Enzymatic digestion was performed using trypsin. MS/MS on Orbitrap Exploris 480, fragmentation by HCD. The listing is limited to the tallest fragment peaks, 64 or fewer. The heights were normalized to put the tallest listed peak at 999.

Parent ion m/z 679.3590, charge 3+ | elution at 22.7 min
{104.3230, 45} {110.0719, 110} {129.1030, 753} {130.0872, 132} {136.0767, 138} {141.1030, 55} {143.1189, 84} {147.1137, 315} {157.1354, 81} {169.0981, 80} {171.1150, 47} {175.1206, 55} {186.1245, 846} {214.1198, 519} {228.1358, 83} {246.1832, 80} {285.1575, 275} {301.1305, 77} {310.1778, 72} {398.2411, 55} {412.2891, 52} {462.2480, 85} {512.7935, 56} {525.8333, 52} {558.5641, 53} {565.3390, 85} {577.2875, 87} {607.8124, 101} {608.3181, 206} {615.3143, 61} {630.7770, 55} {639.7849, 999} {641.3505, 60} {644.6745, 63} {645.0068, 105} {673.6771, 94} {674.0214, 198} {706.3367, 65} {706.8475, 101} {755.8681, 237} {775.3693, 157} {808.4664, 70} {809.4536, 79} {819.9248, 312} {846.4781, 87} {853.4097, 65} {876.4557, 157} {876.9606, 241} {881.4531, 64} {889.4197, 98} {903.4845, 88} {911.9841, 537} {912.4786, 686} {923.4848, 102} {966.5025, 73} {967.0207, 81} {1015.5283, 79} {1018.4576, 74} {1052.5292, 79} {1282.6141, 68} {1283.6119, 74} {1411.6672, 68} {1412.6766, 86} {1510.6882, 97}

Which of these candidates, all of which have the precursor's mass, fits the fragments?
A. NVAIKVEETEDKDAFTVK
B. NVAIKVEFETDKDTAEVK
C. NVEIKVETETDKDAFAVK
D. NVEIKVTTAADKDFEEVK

Answer: A

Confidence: firm
Annotated peaks: 129.1030: y1-H2O; 130.0872: y1-NH3; 143.1189: int VA-CO; 147.1137: y1; 171.1150: int VA; 186.1245: a2; 214.1198: b2; 246.1832: y2; 285.1575: b3; 398.2411: b4; 462.2480: y8++; 565.3390: y5; 577.2875: y10++; 608.3181: y16+++; 641.3505: y17+++; 673.6771: precursor-NH3+++; 706.3367: y12++; 755.8681: y13++; 808.4664: y7; 819.9248: y14++; 876.4557: y15++; 876.9606: y15++ M+1; 911.9841: y16++; 912.4786: y16++ M+1; 923.4848: y8; 1052.5292: y9; 1282.6141: y11; 1283.6119: y11 M+1; 1411.6672: y12; 1412.6766: y12 M+1